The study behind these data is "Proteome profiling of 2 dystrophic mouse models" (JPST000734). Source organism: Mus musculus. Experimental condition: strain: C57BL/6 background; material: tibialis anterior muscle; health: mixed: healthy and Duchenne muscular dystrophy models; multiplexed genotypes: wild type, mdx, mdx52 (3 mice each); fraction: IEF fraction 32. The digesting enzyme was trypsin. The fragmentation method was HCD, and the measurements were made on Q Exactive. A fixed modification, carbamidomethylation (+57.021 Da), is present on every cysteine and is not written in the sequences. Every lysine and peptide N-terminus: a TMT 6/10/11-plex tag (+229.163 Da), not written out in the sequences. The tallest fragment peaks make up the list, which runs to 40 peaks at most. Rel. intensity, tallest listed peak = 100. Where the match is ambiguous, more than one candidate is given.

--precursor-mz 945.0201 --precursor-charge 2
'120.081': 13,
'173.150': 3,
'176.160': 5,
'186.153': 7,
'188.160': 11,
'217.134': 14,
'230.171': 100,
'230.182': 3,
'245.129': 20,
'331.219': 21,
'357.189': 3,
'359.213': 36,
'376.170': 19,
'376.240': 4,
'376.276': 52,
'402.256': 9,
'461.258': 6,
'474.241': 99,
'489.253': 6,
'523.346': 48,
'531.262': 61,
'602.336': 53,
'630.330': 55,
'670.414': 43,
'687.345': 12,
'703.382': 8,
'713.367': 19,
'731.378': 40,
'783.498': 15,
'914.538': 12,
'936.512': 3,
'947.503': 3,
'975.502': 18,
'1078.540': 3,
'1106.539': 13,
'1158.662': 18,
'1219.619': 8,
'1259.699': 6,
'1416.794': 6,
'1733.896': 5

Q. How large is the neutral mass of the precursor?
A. Computed: 1888.026 Da. Method: (m/z − 1.00728) × 2.

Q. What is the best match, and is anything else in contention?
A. EDGVTPFMIFFK
Match confidence: 99%
Next best: n/a

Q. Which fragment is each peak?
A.
y1 376.276
y2 523.346
y3 670.414
y4 783.498
y5 914.538
y7 1158.662
y8 1259.699
b1 359.213
b2 474.241
b3 531.262
b4 630.330
b5 731.378
b7 975.502
b8 1106.539
b9 1219.619
b5-H2O 713.367
a1 331.219
a4 602.336
a5 703.382
a7 947.503
a8 1078.540
parent-NH3++ 936.512
int(PF-CO) 217.134
int(PF) 245.129
int(PFM) 376.170
int(PFMI) 489.253
imm(F) 120.081
intact tag 230.171

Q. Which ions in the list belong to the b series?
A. b1, b2, b3, b4, b5, b7, b8 and b9.